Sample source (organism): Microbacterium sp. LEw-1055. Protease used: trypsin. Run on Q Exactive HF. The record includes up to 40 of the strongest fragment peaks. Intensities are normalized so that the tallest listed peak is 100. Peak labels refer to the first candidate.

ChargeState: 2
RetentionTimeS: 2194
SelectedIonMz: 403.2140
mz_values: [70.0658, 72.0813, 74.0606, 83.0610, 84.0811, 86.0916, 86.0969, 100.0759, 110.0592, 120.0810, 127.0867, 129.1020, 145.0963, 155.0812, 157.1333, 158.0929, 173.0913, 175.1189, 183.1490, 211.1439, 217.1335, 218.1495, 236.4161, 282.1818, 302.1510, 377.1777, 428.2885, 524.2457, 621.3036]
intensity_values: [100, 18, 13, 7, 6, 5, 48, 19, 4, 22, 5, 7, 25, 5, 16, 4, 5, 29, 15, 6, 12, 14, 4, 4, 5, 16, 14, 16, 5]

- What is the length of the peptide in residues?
  Number of residues: 7.

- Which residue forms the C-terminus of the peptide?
  R (arginine).

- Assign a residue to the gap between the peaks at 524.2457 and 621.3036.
  Here the gap is 97.0579, a match for proline (P) with its residue mass of 97.0528.

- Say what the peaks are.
  175.1189 y1
377.1777 y3
524.2457 y4
621.3036 y5
282.1818 b3
158.0929 y1-NH3
302.1510 y5-H2O^2
157.1333 a2
70.0658 Imm-P
86.0969 Imm-L/I
120.0810 Imm-F

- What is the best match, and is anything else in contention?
  LAPFSDR (strong)

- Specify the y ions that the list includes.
  y1, y3, y4 and y5.

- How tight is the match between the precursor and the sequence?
  The theoretical value, m/z 403.2138, yields a relative error of +0.6 ppm.